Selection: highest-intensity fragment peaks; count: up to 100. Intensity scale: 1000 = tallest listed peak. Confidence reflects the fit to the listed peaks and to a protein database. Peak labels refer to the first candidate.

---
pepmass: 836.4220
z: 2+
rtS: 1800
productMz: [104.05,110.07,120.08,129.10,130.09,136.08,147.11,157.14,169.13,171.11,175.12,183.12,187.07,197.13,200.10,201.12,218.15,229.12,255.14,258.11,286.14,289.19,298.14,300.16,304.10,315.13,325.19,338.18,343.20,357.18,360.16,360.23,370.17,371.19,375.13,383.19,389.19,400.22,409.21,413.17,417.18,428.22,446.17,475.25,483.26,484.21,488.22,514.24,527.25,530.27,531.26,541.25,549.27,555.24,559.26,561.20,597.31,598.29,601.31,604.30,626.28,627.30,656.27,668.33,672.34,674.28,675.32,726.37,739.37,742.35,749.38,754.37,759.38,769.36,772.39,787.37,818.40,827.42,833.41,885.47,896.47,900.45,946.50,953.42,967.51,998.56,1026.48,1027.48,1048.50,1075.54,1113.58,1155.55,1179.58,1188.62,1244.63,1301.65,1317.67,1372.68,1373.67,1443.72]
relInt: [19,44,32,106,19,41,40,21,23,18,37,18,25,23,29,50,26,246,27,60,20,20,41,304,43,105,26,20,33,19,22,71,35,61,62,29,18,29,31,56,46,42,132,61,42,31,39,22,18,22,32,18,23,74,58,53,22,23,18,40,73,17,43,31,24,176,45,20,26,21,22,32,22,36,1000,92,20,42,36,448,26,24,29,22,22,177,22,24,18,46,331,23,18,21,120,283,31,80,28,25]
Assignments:
y8: 772.39
y9: 885.47
y11: 1113.58
b3: 300.16
y13: 1301.65
b2: 229.12
y10: 998.56
b7: 674.28
y12: 1244.63
y1-H2O: 129.10
internal DAAG: 315.13
b8: 787.37
y14: 1372.68
internal PAEDAA: 555.24
y4: 360.23
internal AGMD: 375.13
b4: 371.19
y5: 475.25
internal DAA: 258.11
b6: 559.26
internal PAED: 413.17
a2: 201.12
internal GMDI: 417.18
b7-H2O: 656.27
internal GMD: 304.10
precursor-H2O^2+: 827.42
internal PAE: 298.14
y6: 604.30
y1: 147.11
b8-H2O: 769.36
y4-NH3: 343.20
a6: 531.26
internal PAEDA: 484.21
internal AAG: 200.10
y2: 218.15
y15: 1443.72
internal DA: 187.07
b9: 900.45
a8: 759.38
internal MDI: 360.16
y3: 289.19
Imm-M: 104.05
y1-NH3: 130.09
b6-H2O: 541.25
b12-H2O: 1179.58
First choice: IDAAGMDILPAEDAAAK
Match probability: 0.99
PTMs: none
Elemental formula: C71H118N18O26S
Error: +6.5 ppm
Matched intensity: 74%
Cleavages seen: 14 of 16
From protein: Amino acid ABC transporter, periplasmic amino acid-binding protein (DVU_0386, Q72F29)
Protein positions: 179-195
Species: Nitratidesulfovibrio vulgaris
Precursor neutral mass: 1670.829 Da
Residues whose order the peaks leave open: I1-D2, P10-A11

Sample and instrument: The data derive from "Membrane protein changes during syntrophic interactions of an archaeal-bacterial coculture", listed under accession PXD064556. The study's record names Nitratidesulfovibrio vulgaris str. Hildenborough and Methanococcus maripaludis S2. Stationary-phase cells pelleted, washed, sonicated in Tris; 100 µg protein reduced, alkylated and trypsin-digested by protein aggregation capture; peptides analysed by EASY nanoLC1000 with Orbitrap Exploris 480 MS/MS, label-free. The sample: material: whole cells; medium: CCMA medium, anaerobic, 37 °C; time: stationary phase. Digestion was done with trypsin. MS/MS on Orbitrap Exploris 480, fragmentation by HCD.